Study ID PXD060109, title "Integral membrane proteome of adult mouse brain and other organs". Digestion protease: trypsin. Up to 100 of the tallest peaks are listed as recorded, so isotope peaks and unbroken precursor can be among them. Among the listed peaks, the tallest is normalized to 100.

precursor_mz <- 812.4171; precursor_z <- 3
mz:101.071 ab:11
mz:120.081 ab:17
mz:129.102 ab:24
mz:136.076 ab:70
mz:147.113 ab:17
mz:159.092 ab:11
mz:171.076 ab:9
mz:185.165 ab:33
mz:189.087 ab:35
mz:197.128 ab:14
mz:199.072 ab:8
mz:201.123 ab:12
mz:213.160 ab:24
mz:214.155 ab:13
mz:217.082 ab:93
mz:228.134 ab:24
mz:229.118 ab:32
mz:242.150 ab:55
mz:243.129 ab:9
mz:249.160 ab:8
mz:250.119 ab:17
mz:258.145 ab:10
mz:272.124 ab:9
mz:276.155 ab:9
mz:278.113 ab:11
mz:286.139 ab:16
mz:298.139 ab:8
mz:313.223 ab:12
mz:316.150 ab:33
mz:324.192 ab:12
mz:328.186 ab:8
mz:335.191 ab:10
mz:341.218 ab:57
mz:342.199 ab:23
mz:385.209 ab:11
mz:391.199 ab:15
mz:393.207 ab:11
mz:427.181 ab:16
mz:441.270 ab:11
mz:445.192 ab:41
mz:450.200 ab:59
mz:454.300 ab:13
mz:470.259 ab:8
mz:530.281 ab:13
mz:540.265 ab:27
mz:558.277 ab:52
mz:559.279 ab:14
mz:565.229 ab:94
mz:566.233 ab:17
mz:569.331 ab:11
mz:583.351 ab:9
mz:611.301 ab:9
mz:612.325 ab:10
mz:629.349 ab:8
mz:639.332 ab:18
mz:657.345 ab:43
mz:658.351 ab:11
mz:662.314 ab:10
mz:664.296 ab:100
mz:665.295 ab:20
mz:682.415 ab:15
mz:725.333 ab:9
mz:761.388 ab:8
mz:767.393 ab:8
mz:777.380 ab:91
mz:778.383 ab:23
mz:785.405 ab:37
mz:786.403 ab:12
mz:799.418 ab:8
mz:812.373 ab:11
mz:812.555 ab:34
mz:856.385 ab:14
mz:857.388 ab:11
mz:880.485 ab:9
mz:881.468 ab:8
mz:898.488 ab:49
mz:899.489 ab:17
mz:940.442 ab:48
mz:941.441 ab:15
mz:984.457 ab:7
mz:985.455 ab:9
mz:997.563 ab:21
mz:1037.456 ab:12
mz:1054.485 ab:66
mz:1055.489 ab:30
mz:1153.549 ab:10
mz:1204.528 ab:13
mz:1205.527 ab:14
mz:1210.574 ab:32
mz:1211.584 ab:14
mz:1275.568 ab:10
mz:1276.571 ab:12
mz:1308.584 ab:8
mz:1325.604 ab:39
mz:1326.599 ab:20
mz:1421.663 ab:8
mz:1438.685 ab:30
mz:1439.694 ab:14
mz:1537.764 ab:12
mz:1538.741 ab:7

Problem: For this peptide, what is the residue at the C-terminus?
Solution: Lysine, i.e. K.

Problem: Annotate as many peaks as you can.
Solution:
ion	m/z
immonium Q	101.07
y1-18	129.10
immonium Y	136.08
y1	147.11
int LV-28	185.17
a2	189.09
b2-18	199.07
int EV-28	201.12
int LV	213.16
int QI-28	214.16
b2	217.08
int VQ	228.13
int EV	229.12
int QI	242.15
int NY-28	250.12
y2-18	258.15
int DGV	272.12
y2	276.16
int NY	278.11
int IDG	286.14
b3-18	298.14
b3	316.15
int VEL-18	324.19
int VID	328.19
int LVQ	341.22
int VEL	342.20
int VIDG	385.21
int NYL	391.20
b4-18	427.18
int VELV	441.27
b4	445.19
y3	450.20
int LVQI	454.30
int ELVQ	470.26
a5	530.28
b5-18	540.27
b5	558.28
b5 M+1	559.28
y4	565.23
y4 M+1	566.23
a6	629.35
b6-18	639.33
b6	657.35
b6 M+1	658.35
y5	664.30
y5 M+1	665.30
b7-18	767.39
y6	777.38
y6 M+1	778.38
b7	785.41
b7 M+1	786.40
b8-18	880.49
b8-17	881.47
b8	898.49
b8 M+1	899.49
y7	940.44
y7 M+1	941.44
b9	997.56
y8-17	1037.46
y8	1054.49
y8 M+1	1055.49
y9	1153.55
y10	1210.57
y10 M+1	1211.58
y11-17	1308.58
y11	1325.60
y11 M+1	1326.60
y12-17	1421.66
y12	1438.69
y12 M+1	1439.69
y13	1537.76

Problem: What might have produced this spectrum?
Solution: SEVELVQIVIDGVNYLVDC(pam)EK
Est. probability: 0.90